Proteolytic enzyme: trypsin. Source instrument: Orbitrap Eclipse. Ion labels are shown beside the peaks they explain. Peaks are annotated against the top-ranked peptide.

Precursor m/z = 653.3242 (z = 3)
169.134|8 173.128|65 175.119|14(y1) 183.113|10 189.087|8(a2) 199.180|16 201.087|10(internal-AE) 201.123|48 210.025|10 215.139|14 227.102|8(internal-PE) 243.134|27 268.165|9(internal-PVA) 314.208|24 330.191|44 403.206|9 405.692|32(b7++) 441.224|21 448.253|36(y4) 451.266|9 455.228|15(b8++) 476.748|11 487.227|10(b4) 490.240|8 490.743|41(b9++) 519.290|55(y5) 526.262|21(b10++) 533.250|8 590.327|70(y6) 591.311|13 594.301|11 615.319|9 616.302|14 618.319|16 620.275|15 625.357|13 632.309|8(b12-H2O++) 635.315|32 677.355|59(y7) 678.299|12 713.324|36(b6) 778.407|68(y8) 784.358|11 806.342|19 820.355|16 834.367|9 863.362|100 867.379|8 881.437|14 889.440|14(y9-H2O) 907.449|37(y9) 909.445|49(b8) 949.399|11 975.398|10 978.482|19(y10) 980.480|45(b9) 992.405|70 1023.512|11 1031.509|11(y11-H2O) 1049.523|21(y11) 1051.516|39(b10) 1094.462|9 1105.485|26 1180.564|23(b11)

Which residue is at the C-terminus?
R (arginine).

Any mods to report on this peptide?
The answer is no.

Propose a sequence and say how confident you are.
SENRPEPVAAETSAATTAR (firm)